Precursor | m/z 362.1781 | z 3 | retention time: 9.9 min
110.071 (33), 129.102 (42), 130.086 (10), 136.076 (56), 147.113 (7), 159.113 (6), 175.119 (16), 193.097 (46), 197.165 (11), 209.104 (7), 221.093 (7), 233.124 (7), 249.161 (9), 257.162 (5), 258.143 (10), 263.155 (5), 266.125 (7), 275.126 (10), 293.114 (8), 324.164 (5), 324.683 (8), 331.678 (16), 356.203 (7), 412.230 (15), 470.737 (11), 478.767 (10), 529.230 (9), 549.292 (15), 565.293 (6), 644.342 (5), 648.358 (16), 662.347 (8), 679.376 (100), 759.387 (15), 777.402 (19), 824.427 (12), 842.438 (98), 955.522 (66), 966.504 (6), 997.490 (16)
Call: SGYEVHHQK
Posterior probability: 99%
Formula: C47H69N15O15; Theoretical neutral mass: 1083.5098 Da; Explained intensity: 36%; Cleavages seen: 7 of 8; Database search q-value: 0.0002; Observed mass: 1083.512 Da; Residues the ladder does not order: H7-Q8
Peak annotations:
Imm-H: 110.07
y1-H2O: 129.10
y1-NH3: 130.09
Imm-Y: 136.08
y1: 147.11
y2-H2O: 257.16
y2-NH3: 258.14
y5^2: 324.68
y3: 412.23
y7^2: 470.74
y4: 549.29
y5: 648.36
y6-H2O: 759.39
y6: 777.40
y8: 997.49

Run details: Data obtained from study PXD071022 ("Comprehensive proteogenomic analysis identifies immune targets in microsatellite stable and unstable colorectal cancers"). The sample analysed here came from Homo sapiens. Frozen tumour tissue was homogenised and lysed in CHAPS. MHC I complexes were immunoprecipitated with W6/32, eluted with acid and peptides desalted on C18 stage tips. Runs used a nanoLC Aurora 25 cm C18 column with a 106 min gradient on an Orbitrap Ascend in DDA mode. Sample details: material: primary tumor tissue (colon); clinical group: colorectal adenocarcinoma; extract: HLA class I peptides (W6/32 immunoprecipitation). The samples were not digested with a protease. Spectrometer: Orbitrap Ascend.